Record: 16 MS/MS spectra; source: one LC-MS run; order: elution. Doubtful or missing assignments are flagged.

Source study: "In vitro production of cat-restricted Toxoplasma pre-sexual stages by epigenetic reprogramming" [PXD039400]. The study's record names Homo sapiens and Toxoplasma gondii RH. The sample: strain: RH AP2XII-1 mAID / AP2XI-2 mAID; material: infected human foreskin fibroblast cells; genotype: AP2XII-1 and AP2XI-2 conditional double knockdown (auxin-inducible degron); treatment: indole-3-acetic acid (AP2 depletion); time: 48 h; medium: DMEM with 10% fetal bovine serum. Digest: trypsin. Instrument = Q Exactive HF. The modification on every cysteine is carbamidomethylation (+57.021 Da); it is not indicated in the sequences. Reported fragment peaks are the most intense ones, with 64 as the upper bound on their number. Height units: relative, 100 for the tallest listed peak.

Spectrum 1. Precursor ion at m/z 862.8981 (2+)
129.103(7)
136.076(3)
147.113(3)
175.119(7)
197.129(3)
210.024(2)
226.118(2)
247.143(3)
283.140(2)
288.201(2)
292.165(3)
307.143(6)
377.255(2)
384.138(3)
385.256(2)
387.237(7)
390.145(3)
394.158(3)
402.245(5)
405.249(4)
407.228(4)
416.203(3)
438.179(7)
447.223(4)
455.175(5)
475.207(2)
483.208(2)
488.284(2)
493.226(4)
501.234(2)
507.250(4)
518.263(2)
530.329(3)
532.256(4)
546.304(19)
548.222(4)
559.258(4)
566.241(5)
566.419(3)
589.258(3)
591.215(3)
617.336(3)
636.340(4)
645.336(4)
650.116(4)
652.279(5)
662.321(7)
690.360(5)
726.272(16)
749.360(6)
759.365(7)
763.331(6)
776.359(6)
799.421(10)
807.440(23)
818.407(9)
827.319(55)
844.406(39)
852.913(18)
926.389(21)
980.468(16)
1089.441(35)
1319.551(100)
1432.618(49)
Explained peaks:
147.113  y1+ +K
307.143  y2+ +C
438.179  y3+ +M
566.241  y4+ +Q
726.272  y5+ +C
827.319  y6+ +T
926.389  y7+ +V
1089.441  y8+ +Y
1319.551  y10+ +TE
1432.618  y11+ +I
292.165  b2+ +KY
405.249  b3+ +I
129.103  y1-H2O+
387.237  b3-H2O+
488.284  b4-H2O+
617.336  b5-H2O+
377.255  a3+
390.145  internal-TCQ
394.158  internal-TEY
493.226  internal-TEYV
136.076  Y immonium
Top hit: KYITEYVTCQMCK picked at isotope +1
Reliability: secure, 99%
Mods: only the fixed ones; Calculated monoisotopic mass: 1722.7779 Da; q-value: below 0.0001

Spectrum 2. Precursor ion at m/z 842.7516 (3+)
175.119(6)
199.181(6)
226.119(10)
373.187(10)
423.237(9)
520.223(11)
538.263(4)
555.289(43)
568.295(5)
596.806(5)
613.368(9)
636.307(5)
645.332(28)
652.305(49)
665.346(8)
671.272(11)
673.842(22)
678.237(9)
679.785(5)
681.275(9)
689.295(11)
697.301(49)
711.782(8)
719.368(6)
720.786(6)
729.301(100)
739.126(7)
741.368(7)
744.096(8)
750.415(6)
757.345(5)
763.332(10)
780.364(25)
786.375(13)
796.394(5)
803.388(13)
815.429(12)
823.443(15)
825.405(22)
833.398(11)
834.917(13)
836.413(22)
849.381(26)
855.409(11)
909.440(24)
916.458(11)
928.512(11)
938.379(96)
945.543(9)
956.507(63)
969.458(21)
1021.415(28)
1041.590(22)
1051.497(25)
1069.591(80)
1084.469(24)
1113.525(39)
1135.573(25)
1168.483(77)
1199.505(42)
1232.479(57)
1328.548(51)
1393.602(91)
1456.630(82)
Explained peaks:
175.119  y1+ +R
555.289  y5+
741.368  y6+ +W
855.409  y7+ +N
969.458  y8+ +N
1084.469  y9+ +D
1199.505  y10+ +D
1328.548  y11+ +E
1456.630  y12+ +K
956.507  b8+
1069.591  b9+ +I
538.263  y5-NH3+
833.398  y14-NH3++
825.405  b7-H2O+
928.512  a8+
1041.590  a9+
836.413  p-H2O+++
Top hit: RIVEESEIIKEDDNNWPAPDR picked at isotope +1
Reliability: secure, 99%
Mods: none; Calculated monoisotopic mass: 2524.2194 Da; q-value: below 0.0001

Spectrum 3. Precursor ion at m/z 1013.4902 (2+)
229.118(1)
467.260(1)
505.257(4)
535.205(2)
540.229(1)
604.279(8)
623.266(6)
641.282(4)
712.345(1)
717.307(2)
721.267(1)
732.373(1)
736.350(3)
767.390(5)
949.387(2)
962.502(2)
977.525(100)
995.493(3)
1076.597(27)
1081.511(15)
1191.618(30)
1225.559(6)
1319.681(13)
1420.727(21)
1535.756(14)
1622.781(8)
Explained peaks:
505.257  y4+
767.390  y6+ +YV
977.525  y8+ +PL
1076.597  y9+ +V
1191.618  y10+ +D
1319.681  y11+ +Q
1420.727  y12+ +T
1535.756  y13+ +D
1622.781  y14+ +S
229.118  b2+ +VE
949.387  b9+
732.373  internal-PLYVQM
Top hit: VESSSDTQDVPLYVQMAR picked at isotope +1
Reliability: secure, 99%
Mods: none; Calculated monoisotopic mass: 2023.9521 Da; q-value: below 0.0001

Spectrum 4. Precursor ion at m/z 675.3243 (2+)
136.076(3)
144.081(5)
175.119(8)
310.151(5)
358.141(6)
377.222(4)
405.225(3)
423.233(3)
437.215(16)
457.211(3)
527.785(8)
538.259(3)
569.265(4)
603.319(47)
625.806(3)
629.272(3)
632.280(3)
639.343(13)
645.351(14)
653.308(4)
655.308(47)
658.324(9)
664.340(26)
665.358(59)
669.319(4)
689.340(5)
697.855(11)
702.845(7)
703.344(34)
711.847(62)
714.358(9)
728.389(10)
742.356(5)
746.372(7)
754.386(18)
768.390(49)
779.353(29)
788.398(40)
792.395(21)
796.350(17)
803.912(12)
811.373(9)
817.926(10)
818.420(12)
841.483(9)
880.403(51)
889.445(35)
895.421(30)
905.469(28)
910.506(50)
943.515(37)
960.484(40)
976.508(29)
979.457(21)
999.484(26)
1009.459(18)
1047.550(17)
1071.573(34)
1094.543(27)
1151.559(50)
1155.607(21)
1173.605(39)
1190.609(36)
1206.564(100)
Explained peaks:
175.119  y1+ +R
792.395  y6+
905.469  y7+ +L
976.508  y8+ +A
1047.550  y9+ +A
728.389  y6-CH4SO+
841.483  y7-CH4SO+
Top hit: DGEAALDM[+15.9949]LIER picked at isotope +1
Reliability: uncertain, 45%

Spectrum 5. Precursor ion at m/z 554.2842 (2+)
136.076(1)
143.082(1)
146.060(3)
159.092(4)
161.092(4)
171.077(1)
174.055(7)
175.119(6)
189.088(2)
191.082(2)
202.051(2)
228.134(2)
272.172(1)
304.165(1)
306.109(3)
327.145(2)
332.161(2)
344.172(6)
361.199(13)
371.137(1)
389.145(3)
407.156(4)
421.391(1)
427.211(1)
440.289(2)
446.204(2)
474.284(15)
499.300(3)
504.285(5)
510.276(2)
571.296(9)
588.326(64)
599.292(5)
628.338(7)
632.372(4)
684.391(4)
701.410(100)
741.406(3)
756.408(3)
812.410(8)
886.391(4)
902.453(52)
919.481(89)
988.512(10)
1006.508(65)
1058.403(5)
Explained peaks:
175.119  y1+ +R
361.199  y2+ +W
474.284  y3+ +L
588.326  y4+ +N
701.410  y5+ +L
919.481  y6+ +W[+31.9898]
1006.508  y7+ +S
189.088  b2+ +TS
407.156  b3+ +W[+31.9898]
344.172  y2-NH3+
571.296  y4-NH3+
684.391  y5-NH3+
902.453  y6-NH3+
171.077  b2-H2O+
389.145  b3-H2O+
161.092  a2+
228.134  internal-LN
304.165  internal-W[+31.9898]L-CO
306.109  internal-SW[+31.9898]
332.161  internal-W[+31.9898]L
446.204  internal-W[+31.9898]LN
159.092  W immonium
Top hit: TSW[+31.9898]LNLWR
Reliability: probable, 90%
Mods: dioxidation on W3; Calculated monoisotopic mass: 1106.5509 Da; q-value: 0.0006

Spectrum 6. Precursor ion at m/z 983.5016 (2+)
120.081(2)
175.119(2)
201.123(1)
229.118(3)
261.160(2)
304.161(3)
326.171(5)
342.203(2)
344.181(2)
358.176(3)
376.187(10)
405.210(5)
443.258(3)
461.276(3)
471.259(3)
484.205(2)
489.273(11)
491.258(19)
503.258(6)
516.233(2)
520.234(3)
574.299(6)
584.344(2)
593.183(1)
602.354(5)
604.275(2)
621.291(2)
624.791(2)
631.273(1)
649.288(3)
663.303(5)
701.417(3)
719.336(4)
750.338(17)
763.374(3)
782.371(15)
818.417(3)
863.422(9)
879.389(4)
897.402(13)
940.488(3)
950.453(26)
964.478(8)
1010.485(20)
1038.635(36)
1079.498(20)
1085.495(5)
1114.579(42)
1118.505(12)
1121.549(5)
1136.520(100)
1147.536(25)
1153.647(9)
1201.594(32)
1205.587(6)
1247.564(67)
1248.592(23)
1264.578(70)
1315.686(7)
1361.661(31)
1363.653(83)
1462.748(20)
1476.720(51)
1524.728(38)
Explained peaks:
175.119  y1+ +R
491.258  y5+
663.303  y7+ +GD
750.338  y8+ +S
863.422  y9+ +L
950.453  y10+ +S
1079.498  y11+ +E
1136.520  y12+ +G
1264.578  y13+ +Q
1363.653  y14+ +V
1476.720  y15+ +L
229.118  b2+ +EV
376.187  b3+ +F
489.273  b4+ +L
602.354  b5+ +L
701.417  b6+ +V
1118.505  y12-H2O+
358.176  b3-H2O+
471.259  b4-H2O+
584.344  b5-H2O+
201.123  a2+
461.276  a4+
261.160  internal-FL
120.081  F immonium
Top hit: EVFLLVQGESLSGDGTASR picked at isotope +1
Reliability: secure, 99%
Mods: none; Calculated monoisotopic mass: 1963.9851 Da; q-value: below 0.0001

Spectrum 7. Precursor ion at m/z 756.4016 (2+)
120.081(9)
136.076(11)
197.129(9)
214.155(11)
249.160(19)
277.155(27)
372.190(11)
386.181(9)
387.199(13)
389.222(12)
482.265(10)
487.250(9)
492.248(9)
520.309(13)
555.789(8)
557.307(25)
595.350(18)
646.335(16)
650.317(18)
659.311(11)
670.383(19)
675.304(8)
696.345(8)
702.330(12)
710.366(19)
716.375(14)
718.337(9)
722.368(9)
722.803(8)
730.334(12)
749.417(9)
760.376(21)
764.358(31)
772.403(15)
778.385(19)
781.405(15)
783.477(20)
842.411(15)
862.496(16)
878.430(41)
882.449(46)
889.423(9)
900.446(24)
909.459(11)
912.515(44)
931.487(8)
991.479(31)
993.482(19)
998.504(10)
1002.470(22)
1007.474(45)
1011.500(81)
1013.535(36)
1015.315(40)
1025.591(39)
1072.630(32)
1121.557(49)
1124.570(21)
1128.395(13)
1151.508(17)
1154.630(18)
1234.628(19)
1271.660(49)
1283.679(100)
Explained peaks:
492.248  y4+
878.430  y8+
1007.474  y9+ +E
277.155  b2+ +LY
249.160  a2+
136.076  Y immonium
Top hit: LYLIETGEVDVMK picked at isotope +2
Reliability: uncertain, 55%

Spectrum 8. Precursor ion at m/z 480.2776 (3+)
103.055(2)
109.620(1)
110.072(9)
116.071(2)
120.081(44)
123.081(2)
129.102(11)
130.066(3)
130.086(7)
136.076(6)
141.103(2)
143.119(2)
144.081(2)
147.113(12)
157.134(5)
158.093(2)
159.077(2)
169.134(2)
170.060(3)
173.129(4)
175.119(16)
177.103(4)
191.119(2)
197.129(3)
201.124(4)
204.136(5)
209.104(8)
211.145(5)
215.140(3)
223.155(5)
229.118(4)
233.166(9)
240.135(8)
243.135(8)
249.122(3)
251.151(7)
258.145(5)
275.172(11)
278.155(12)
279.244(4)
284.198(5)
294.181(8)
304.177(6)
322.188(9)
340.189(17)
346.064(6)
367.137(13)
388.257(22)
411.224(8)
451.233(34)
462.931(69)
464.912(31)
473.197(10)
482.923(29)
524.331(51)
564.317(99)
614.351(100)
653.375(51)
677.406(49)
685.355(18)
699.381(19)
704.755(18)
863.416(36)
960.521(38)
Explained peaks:
147.113  y1+ +K
204.136  y2+ +G
275.172  y3+ +A
388.257  y4+ +I
614.351  y6+ +PE
209.104  b2+ +HA
322.188  b3+ +L
451.233  b4+ +E
564.317  b5+ +L
677.406  b6+ +L
129.102  y1-H2O+
130.086  y1-NH3+
258.145  y3-NH3+
304.177  b3-H2O+
215.140  internal-LE-CO
243.135  internal-LE
340.189  internal-PEI
411.224  internal-PEIA
110.072  H immonium
120.081  F immonium
Top hit: HALELLFPEIAGK picked at isotope +1
Reliability: secure, 99%
Mods: none; Calculated monoisotopic mass: 1436.8028 Da; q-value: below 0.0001

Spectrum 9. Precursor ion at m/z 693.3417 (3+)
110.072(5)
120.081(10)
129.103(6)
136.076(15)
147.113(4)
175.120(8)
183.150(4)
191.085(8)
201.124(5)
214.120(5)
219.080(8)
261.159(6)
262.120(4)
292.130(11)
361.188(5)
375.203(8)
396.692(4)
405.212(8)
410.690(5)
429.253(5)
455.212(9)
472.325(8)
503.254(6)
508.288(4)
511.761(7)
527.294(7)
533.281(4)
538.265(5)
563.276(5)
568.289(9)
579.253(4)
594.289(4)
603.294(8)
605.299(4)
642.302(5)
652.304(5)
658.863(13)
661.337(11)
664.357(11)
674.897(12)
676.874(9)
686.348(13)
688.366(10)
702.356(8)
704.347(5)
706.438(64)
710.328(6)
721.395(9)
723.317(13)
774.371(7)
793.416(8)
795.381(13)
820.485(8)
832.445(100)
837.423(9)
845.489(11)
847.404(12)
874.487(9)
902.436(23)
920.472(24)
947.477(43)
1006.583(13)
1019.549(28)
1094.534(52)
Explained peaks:
147.113  y1+ +K
527.294  y5+
664.357  y6+ +H
832.445  y8+ +PA
947.477  y9+ +D
1094.534  y10+ +F
219.080  b2+ +SM
579.253  b5+ +VNF
129.103  y1-H2O+
603.294  y11-NH3++
191.085  a2+
361.188  internal-VNF
375.203  internal-NFL
405.212  internal-LYQ
538.265  internal-NFLY
110.072  H immonium
120.081  F immonium
136.076  Y immonium
Top hit: SMVNFLYQFDPAHAATHK picked at isotope +1
Reliability: probable, 90%
Mods: none; Calculated monoisotopic mass: 2075.9887 Da; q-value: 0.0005

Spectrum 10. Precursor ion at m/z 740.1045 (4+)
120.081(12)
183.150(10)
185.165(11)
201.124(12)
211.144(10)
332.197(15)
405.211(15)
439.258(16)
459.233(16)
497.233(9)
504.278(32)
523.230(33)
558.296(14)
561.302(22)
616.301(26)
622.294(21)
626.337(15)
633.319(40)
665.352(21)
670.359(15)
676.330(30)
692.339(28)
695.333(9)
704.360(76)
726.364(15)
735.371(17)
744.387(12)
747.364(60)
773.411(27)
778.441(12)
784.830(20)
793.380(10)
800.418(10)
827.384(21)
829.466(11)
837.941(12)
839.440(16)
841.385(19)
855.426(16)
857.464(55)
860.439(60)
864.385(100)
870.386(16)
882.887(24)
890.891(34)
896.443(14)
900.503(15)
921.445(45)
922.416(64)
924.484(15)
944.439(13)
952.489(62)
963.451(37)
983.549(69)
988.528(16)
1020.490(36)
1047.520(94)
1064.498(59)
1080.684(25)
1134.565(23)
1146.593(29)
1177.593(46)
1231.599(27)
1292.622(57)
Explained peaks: none made
Top hit: no peptide assigned

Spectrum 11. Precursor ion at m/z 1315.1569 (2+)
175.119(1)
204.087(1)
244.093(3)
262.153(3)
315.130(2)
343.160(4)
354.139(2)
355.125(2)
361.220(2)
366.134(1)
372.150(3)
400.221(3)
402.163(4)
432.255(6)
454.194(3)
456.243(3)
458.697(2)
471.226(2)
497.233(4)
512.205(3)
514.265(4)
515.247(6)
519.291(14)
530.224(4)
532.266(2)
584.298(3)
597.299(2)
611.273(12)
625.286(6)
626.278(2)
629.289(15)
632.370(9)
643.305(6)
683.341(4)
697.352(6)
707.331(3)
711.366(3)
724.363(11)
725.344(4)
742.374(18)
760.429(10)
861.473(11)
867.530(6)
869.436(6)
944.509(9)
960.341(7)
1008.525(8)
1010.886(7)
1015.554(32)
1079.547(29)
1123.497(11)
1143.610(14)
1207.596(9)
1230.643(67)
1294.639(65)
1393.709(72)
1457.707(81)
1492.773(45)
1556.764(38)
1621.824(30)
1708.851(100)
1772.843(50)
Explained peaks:
175.119  y1+ +R
262.153  y2+ +S
361.220  y3+ +V
432.255  y4+ +A
519.291  y5+ +S
632.370  y6+ +L
760.429  y7+ +Q
861.473  y8+ +T
1008.525  y9+ +M[+15.9949]
1079.547  y10+ +A
1207.596  y11+ +Q
1294.639  y12+ +S
1457.707  y13+ +Y
1556.764  y14+ +V
1772.843  y16+ +SE
400.221  b4+
515.247  b5+ +D
643.305  b6+ +Q
742.374  b7+ +V
1015.554  y10-CH4SO+
1143.610  y11-CH4SO+
1230.643  y12-CH4SO+
1393.709  y13-CH4SO+
1492.773  y14-CH4SO+
1621.824  y15-CH4SO+
1708.851  y16-CH4SO+
497.233  b5-H2O+
625.286  b6-H2O+
626.278  b6-NH3+
724.363  b7-H2O+
725.344  b7-NH3+
244.093  internal-QD
315.130  internal-AQD
343.160  internal-DQV
372.150  internal-QDQ
402.163  internal-SAQD
456.243  internal-DQVL
Top hit: ISAQDQVLSEVYSQAM[+15.9949]TQLSAVSR picked at isotope +2
Reliability: secure, 99%
Mods: oxidation on M16; Calculated monoisotopic mass: 2626.2908 Da; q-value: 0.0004

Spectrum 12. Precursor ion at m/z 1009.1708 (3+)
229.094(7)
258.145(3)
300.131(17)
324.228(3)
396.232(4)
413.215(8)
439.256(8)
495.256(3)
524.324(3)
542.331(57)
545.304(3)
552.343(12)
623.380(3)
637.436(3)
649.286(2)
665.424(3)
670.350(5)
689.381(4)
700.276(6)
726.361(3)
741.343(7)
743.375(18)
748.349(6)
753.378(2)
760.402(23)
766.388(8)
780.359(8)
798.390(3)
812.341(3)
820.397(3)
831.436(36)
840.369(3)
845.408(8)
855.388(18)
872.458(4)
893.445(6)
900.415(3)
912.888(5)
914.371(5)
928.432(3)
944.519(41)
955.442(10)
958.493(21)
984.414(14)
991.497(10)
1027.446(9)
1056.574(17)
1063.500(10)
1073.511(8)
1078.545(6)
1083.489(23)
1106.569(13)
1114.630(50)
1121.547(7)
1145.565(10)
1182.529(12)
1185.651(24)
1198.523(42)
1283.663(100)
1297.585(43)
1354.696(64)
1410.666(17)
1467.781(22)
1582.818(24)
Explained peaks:
542.331  y5+
760.402  y6+ +W[+31.9898]
831.436  y7+ +A
944.519  y8+ +L
1114.630  y10+ +GL
1185.651  y11+ +A
229.094  b2+ +NN
300.131  b3+ +A
413.215  b4+ +I
748.349  b14++
855.388  b16++ +VD
258.145  y2-NH3+
743.375  y6-NH3+
1354.696  y25-H2O++
495.256  b5-NH3+
Top hit: NNAIVGNIGHFDNEVDMAGLLAW[+31.9898]PGIQK
Reliability: uncertain, 40%

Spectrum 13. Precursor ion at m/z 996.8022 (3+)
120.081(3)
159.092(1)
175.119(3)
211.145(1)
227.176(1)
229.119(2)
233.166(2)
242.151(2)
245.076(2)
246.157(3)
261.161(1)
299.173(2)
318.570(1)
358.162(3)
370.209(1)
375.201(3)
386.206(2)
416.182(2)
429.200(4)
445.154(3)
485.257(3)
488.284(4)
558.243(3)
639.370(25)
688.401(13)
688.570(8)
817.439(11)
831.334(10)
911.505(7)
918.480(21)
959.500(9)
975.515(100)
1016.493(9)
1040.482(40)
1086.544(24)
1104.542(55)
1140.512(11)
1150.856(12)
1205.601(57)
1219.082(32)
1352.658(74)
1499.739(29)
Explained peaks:
175.119  y1+ +R
246.157  y2+ +A
375.201  y3+ +E
488.284  y4+ +L
688.401  y6+ +SL
817.439  y7+ +E
918.480  y8+ +T
975.515  y9+ +G
1104.542  y10+ +E
1205.601  y11+ +T
1352.658  y12+ +F
1499.739  y13+ +F
229.119  b2+ +VE
358.162  b3+ +E
429.200  b4+ +A
831.334  b8+
1086.544  y10-H2O+
227.176  internal-LL
233.166  internal-LF-CO
245.076  internal-ED
261.161  internal-LF
445.154  internal-AEDE
120.081  F immonium
Top hit: VEEASAEDVAEDELFFTEGTESLLEAR picked at isotope +2
Reliability: secure, 99%
Mods: none; Calculated monoisotopic mass: 2985.3615 Da; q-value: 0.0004

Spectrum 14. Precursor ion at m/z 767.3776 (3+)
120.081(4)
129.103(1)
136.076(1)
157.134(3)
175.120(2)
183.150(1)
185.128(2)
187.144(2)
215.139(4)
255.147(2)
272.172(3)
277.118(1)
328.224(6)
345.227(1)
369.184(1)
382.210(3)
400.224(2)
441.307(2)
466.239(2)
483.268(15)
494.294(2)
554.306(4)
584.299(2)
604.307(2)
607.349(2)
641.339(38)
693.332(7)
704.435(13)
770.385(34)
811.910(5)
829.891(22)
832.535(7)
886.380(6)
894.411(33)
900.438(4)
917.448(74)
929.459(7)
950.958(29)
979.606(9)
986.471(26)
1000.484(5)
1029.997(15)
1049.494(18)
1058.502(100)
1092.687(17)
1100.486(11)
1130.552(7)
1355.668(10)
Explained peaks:
175.120  y1+ +R
272.172  y2+ +P
483.268  y4+ +PN
554.306  y5+ +A
641.339  y6+ +S
770.385  y7+ +E
917.448  y8+ +F
1130.552  y10+ +NV
829.891  y14++
894.411  y15++ +E
950.958  y16++ +I
986.471  y17++ +A
1029.997  y18++ +S
1058.502  y19++ +G
185.128  b2+ +AL
400.224  b5+ +GSA
255.147  y2-NH3+
369.184  y3-NH3+
466.239  y4-NH3+
900.438  y8-NH3+
1049.494  y19-H2O++
382.210  b5-H2O+
157.134  a2+
187.144  internal-TI-CO
215.139  internal-TI
277.118  internal-FE
120.081  F immonium
136.076  Y immonium
Top hit: ALGSAIEYTIENVFESAPNPR plus a sodium ion in place of a proton (+21.982 Da), site not determined
Reliability: probable, 90%

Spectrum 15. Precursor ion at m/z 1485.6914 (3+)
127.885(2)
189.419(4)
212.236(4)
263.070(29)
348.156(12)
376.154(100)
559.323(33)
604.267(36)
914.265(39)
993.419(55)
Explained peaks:
559.323  y5+
993.419  y8+ +CCN
263.070  b2+ +M[+15.9949]D
376.154  b3+ +L
604.267  b5+ +ID
348.156  a3+
Top hit: M[+15.9949]DLIDLEDDTIDAQVLNSMAVTQEHFTSALQCCNPSSLR picked at isotope +1
Reliability: uncertain, 55%

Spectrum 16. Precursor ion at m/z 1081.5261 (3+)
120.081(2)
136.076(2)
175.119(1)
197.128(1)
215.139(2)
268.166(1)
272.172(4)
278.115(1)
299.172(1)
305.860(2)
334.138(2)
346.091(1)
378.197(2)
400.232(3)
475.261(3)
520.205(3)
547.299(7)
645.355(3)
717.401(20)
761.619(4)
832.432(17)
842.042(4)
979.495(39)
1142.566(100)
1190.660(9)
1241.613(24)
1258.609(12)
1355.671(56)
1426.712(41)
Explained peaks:
175.119  y1+ +R
272.172  y2+ +P
400.232  y3+ +Q
547.299  y4+ +F
717.401  y6+ +AV
832.432  y7+ +D
979.495  y8+ +F
1142.566  y9+ +Y
1241.613  y10+ +V
1355.671  y11+ +N
1426.712  y12+ +A
215.139  b2+ +TL
378.197  b3+ +Y
475.261  b4+ +P
645.355  b6+ +VA
197.128  b2-H2O+
268.166  internal-PVA
278.115  internal-YN
299.172  internal-NLA
334.138  internal-FDA
120.081  F immonium
136.076  Y immonium
Top hit: TLYPVASANDEDFYNLANVYFDAVFQPR picked at isotope +3
Reliability: probable, 95%
Mods: none; Calculated monoisotopic mass: 3238.5247 Da; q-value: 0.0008